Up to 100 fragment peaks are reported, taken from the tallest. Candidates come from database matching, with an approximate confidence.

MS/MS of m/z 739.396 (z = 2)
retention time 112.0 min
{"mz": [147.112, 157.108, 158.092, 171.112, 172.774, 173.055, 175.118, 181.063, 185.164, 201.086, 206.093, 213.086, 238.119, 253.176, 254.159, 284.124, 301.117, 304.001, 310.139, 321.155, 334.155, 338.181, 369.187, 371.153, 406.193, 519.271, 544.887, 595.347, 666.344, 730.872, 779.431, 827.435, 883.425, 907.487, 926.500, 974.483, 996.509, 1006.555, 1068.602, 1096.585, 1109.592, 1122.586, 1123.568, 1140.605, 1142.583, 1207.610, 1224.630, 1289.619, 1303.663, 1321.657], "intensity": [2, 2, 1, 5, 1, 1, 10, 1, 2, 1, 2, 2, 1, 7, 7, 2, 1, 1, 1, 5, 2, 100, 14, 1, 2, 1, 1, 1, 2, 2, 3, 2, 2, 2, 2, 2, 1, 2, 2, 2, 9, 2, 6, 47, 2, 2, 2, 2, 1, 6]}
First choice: RPDLLTMVVDYR (very high)
PTMs: none
Chemical formula: C65H108N18O19S
Matched intensity: 80%
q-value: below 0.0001
Precursor neutral mass: 1476.777 Da
Order not fixed by the main ion series: T6-M7, V9-D10
Peaks accounted for: y1-H2O at 157.11, y1-NH3 at 158.09, y1 at 175.12, int. PD at 213.09, b2 at 254.16, y2-NH3 at 321.16, y2 at 338.18, b3 at 369.19, b5 at 595.35, prec-NH3++ at 730.87, b7 at 827.44, y7 at 883.43, b8 at 926.50, y8 at 996.51, y9 at 1109.59, b10-H2O at 1122.59, b10-NH3 at 1123.57, b10 at 1140.61, y10-NH3 at 1207.61, y10 at 1224.63, b11 at 1303.66, y11 at 1321.66

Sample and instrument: Taxonomy: Homo sapiens. The sample: material: primary meningeal cells; extract: tryptic digest, total proteome. Protease: trypsin. Recorded on Q Exactive HF.